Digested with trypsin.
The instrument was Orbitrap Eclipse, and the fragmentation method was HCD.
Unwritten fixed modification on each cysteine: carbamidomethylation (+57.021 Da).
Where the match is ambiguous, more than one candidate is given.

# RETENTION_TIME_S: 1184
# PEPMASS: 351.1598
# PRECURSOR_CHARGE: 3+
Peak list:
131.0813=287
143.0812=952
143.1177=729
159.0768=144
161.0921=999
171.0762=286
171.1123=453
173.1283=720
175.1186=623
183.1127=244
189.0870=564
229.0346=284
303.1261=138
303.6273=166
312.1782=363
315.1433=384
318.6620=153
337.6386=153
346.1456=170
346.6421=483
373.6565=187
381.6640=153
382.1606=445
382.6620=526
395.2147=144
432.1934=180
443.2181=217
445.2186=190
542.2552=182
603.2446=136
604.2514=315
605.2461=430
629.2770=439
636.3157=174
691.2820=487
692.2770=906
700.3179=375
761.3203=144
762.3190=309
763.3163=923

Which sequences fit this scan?
1. STVASM(ox)M(ox)HR (confidence 0.99)

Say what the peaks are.
a2 at 161.0921; b2-H2O at 171.0762; y1 at 175.1186; b2 at 189.0870; y4++ at 303.6273; y2 at 312.1782; y6-H2O++ at 373.6565; y6++ at 382.6620; y3-CH4SO at 395.2147; y7++ at 432.1934; y5-CH4SO at 629.2770; y6-CH4SO at 700.3179